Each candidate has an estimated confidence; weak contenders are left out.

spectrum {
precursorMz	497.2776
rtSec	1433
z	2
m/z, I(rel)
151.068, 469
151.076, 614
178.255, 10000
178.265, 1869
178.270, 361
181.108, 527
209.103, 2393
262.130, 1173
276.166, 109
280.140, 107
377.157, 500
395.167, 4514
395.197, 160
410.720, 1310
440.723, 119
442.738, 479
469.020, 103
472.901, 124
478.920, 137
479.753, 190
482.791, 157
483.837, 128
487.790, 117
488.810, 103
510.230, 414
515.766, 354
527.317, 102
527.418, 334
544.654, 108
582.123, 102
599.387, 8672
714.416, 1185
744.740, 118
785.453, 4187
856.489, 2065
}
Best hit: HAADPIITR (99%)
Formula: C43H72N14O13
Precursor mass error: +0.3 ppm
Share of listed intensity explained: 59%
Measured neutral mass: 992.541 Da
Annotated peaks:
mz,ion
276.166,y2
599.387,y5
714.416,y6
785.453,y7
856.489,y8
209.103,b2
280.140,b3
395.167,b4
262.130,b3-H2O
377.157,b4-H2O
181.108,a2

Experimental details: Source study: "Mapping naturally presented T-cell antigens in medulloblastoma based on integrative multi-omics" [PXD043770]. Biological source: Homo sapiens. Experimental condition: material: brain tumor tissue; clinical group: medulloblastoma; extract: HLA class I immunoprecipitation (W6/32). Protease treatment was omitted before the peptides were measured. The peptide ions were fragmented by CID; the mass spectrometer was Orbitrap Fusion Lumos.